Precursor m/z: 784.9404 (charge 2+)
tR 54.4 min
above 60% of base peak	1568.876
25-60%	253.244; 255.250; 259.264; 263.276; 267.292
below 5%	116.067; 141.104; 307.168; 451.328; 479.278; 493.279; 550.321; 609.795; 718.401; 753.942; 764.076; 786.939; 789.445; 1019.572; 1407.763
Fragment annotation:
451.328: y1
1019.572: y7
479.278: b2
550.321: b3
718.401: b5
789.445: b6
1568.876: precursor
Ranking: {"(tmtpro)-SSAPAAAEEK(tmtpro)": 0.90}
Mods: a TMTpro tag on the N-terminus and a TMTpro tag on K10
Calculated monoisotopic mass: 1567.8703 Da
Matched intensity: 42%
Bond coverage: 5 of 9
Taxon: Cricetulus griseus
Neutral mass: 1567.866 Da
Residues the ladder does not order: S1-S2, P4-A5, A7-E9

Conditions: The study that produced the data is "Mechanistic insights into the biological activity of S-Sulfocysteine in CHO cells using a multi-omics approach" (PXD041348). The origin of the sample is Cricetulus griseus. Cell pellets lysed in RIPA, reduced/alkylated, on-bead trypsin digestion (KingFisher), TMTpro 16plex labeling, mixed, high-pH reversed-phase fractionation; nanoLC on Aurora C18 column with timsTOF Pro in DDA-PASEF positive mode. The sample was digested using trypsin. Which instrument? timsTOF Pro.